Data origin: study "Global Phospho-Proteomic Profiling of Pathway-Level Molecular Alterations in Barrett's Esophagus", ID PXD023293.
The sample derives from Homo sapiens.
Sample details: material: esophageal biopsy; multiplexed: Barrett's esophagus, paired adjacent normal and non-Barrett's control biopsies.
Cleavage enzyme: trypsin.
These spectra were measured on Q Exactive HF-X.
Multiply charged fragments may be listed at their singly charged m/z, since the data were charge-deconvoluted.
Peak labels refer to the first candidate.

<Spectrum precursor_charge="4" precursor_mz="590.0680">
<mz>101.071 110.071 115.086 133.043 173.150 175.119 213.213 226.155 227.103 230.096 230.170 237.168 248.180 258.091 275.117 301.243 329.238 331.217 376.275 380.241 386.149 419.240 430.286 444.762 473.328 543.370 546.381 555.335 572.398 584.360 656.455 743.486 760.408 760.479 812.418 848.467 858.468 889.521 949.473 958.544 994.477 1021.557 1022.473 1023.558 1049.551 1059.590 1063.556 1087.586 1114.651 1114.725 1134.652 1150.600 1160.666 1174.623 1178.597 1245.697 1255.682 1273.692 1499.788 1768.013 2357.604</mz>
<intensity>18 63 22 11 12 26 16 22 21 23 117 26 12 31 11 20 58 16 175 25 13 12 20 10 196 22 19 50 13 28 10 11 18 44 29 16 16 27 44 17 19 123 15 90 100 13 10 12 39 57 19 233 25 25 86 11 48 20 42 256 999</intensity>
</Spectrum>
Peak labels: 376.28: y1 +K[TMT6plex] | 473.33: y2 +P | 237.17: y2^2+ | 858.47: y5 +PC[Carbamidomethyl]Q | 1174.62: b8 | 1273.69: b9 +V | 1499.79: b11 +PE | 584.36: y3-NH3 | 1255.68: b9-H2O | 1245.70: a9 | 101.07: immonium Q | 110.07: immonium H | 133.04: immonium C(cam) | 230.17: intact tag
Putative IDs:
- VPEPC[Carbamidomethyl]HPK[TMT6plex]VPEPC[Carbamidomethyl]QPK[TMT6plex] - 85%
Elemental formula: C99[13C]8H171N25[15N]2O28S2 | Precursor mass error: -0.4 ppm | Share of listed intensity explained: 22% | Bond coverage: 5 of 15 | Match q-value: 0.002 | Measured neutral mass: 2356.243 Da